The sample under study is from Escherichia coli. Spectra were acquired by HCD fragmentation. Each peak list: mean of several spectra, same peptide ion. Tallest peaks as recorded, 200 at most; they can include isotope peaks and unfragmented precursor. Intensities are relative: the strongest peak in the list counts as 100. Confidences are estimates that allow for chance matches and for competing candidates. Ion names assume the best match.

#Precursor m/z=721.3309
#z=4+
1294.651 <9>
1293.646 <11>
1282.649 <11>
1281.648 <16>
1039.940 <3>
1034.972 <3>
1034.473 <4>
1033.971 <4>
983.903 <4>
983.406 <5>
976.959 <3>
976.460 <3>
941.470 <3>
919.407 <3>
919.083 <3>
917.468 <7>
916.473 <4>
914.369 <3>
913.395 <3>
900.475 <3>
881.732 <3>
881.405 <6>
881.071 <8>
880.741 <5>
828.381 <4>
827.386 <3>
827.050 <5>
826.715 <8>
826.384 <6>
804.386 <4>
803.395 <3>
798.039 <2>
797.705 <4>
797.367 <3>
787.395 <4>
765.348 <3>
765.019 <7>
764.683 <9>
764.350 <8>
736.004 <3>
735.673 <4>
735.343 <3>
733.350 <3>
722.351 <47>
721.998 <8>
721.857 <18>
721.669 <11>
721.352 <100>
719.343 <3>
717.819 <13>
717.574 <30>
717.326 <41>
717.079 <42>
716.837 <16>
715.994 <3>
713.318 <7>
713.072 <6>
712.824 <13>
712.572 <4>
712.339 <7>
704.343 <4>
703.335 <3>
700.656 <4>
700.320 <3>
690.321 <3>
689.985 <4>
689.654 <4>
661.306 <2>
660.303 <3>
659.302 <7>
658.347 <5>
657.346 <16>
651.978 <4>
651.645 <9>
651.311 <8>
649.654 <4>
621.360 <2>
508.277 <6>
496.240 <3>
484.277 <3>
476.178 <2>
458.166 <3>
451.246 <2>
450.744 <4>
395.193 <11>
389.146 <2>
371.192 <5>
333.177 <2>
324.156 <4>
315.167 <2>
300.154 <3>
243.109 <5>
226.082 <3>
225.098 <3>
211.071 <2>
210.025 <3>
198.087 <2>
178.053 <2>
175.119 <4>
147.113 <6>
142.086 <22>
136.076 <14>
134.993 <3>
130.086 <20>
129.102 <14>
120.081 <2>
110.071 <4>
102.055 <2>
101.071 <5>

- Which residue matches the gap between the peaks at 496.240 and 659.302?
  The difference is 163.062, which corresponds to tyrosine (Y), residue mass 163.063.

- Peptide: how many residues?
  Its length is 24 residues.

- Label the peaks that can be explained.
  147.11: y1; 333.18: y3; 496.24: y4; 659.30: y5; 787.40: y6; 900.48: y7; 450.74: y7^2; 719.34: y12^2; 976.46: y16^2; 651.31: y16^3; 1033.97: y17^2; 689.65: y17^3; 735.34: y18^3; 764.35: y19^3; 797.37: y20^3; 826.38: y21^3; 880.74: y22^3; 243.11: b2; 129.10: y1-H2O; 130.09: y1-NH3; 315.17: y3-H2O; 225.10: b2-H2O; 226.08: b2-NH3; 389.15: b3-NH3; 476.18: b4-NH3; 914.37: b8-NH3; 983.41: b17-NH3^2; 1039.94: b18-NH3^2; 101.07: a1; 716.84: p-H2O^4; 717.08: p-NH3^4; 102.06: Imm-E; 110.07: Imm-H; 136.08: Imm-Y; 451.25: y7^2 M+1; 651.65: y16^3 M+1; 651.98: y16^3 M+2; 660.30: y5 M+1; 661.31: y5 M+2; 689.99: y17^3 M+1; 690.32: y17^3 M+2; 717.33: p-NH3^4 M+1; 717.57: p-NH3^4 M+2; 717.82: p-NH3^4 M+3; 735.67: y18^3 M+1; 736.00: y18^3 M+2; 764.68: y19^3 M+1; 765.02: y19^3 M+2; 765.35: y19^3 M+3; 797.71: y20^3 M+1; 798.04: y20^3 M+2; 826.72: y21^3 M+1; 827.05: y21^3 M+2; 827.39: y21^3 M+3; 881.07: y22^3 M+1; 881.41: y22^3 M+2; 881.73: y22^3 M+3; 976.96: y16^2 M+1; 983.90: b17-NH3^2 M+1; 1034.47: y17^2 M+1; 1034.97: y17^2 M+2

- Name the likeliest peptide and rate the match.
  QNYSVSHN[Deamidated]GRWDYGTSELKYYGEK
Assignment confidence: 0.99

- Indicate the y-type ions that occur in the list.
  y1, y3, y4, y5, y6, y7, y12, y16, y17, y18, y19, y20, y21 and y22.